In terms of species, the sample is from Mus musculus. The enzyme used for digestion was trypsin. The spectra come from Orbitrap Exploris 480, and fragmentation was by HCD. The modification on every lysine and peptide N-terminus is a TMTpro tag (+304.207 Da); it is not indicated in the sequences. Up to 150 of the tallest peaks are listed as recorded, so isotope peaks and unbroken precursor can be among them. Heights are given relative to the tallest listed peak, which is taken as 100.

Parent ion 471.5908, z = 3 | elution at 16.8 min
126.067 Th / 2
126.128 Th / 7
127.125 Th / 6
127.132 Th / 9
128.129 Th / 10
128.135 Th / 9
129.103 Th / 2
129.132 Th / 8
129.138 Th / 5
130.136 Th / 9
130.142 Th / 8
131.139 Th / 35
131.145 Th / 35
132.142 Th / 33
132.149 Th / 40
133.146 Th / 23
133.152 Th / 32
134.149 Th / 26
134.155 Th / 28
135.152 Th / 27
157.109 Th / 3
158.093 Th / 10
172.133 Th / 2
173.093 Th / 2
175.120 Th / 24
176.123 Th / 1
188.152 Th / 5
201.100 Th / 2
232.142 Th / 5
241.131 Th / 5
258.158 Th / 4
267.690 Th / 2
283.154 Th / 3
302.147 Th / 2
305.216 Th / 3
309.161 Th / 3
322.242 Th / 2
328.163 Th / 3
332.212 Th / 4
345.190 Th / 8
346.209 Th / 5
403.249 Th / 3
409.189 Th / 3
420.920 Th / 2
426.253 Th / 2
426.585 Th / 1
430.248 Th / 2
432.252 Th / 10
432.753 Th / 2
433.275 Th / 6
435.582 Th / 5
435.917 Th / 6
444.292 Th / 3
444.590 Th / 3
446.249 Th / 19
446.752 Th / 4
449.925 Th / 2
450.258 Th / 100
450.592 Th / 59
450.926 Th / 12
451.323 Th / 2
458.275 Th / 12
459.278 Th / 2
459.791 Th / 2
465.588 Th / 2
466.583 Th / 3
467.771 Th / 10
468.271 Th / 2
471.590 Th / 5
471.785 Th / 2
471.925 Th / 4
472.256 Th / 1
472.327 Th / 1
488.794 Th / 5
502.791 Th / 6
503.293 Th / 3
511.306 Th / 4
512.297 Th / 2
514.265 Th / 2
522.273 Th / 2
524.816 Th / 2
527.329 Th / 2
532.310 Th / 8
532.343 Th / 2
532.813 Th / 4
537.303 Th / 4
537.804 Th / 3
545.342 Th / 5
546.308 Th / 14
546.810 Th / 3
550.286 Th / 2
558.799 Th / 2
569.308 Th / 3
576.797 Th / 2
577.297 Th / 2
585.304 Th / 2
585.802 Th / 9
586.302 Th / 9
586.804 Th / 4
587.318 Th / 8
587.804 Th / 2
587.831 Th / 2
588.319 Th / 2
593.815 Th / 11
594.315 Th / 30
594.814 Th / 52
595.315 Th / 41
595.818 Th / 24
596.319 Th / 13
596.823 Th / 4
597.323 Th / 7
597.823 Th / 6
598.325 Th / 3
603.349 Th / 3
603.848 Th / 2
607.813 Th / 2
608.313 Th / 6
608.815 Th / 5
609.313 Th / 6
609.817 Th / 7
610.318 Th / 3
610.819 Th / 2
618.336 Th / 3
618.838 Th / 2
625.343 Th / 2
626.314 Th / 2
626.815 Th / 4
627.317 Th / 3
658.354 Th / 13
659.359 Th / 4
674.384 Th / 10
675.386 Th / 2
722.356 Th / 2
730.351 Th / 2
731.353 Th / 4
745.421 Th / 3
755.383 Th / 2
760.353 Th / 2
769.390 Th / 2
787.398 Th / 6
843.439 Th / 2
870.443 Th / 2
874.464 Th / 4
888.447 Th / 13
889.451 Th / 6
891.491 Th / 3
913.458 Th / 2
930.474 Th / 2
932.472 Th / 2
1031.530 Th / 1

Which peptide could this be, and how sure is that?
RTEAELSM[Oxidation]R
Assignment confidence: confident
Could also be: n/a

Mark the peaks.
126.128 = tag reporter, 127.125 = tag reporter, 127.132 = tag reporter, 128.129 = tag reporter, 128.135 = tag reporter, 129.132 = tag reporter, 129.138 = tag reporter, 130.136 = tag reporter, 130.142 = tag reporter, 131.139 = tag reporter, 131.145 = tag reporter, 132.142 = tag reporter, 132.149 = tag reporter, 133.146 = tag reporter, 133.152 = tag reporter, 134.149 = tag reporter, 134.155 = tag reporter, 135.152 = tag reporter, 157.109 = y1-H2O, 158.093 = y1-NH3, 175.120 = y1, 176.123 = y1+i, 258.158 = y2-CH4SO, 305.216 = tag ion, 345.190 = y3-CH4SO, 346.209 = b3²⁺, 409.189 = y3, 446.249 = b5²⁺, 446.752 = b5²⁺+i, 450.258 = precursor-CH4SO³⁺, 450.592 = precursor-CH4SO³⁺+i, 450.926 = precursor-CH4SO³⁺+2i, 458.275 = y4-CH4SO, 459.278 = y4-CH4SO+i, 465.588 = precursor-H2O³⁺, 471.590 = precursor³⁺, 471.925 = precursor³⁺+i, 472.256 = precursor³⁺+2i, 502.791 = b6²⁺, 503.293 = b6²⁺+i, 522.273 = y4, 537.303 = b7-H2O²⁺, 537.804 = b7-H2O²⁺+i, 545.342 = b2-NH3, 546.308 = b7²⁺, 546.810 = b7²⁺+i, 587.318 = y5-CH4SO, 588.319 = y5-CH4SO+i, 658.354 = y6-CH4SO, 659.359 = y6-CH4SO+i, 674.384 = b3-NH3, 675.386 = b3-NH3+i, 722.356 = y6, 745.421 = b4-NH3, 787.398 = y7-CH4SO, 874.464 = b5-NH3, 888.447 = y8-CH4SO, 889.451 = y8-CH4SO+i, 891.491 = b5

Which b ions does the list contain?
b3, b5, b6 and b7.